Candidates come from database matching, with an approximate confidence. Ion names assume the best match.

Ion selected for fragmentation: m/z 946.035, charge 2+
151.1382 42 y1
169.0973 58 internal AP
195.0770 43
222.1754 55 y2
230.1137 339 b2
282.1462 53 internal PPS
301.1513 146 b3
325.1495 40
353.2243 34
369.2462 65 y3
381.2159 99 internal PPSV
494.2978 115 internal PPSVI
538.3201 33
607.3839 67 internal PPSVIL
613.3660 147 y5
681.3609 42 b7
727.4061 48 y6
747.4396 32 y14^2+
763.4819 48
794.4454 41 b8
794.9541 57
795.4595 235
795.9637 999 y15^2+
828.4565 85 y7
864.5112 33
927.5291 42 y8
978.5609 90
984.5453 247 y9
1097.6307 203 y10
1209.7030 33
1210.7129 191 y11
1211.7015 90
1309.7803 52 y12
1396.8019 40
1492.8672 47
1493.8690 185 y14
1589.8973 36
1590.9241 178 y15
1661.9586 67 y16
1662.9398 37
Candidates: {"TQAPPSVILGVTNPFFAK[+4.0251]": 0.99}
Theoretical neutral mass: 1890.0553 Da
Share of listed intensity explained: 80%
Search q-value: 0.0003
Source protein: Protein DENND6A (DENND6A, Q8IWF6)
Location: 343-360
Organism: Homo sapiens
Measured neutral mass: 1890.055 Da

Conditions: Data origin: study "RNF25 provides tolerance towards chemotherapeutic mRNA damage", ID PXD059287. The sample derives from Homo sapiens. Digestion of the proteins employed trypsin. Run on Q Exactive Plus, fragmented with HCD.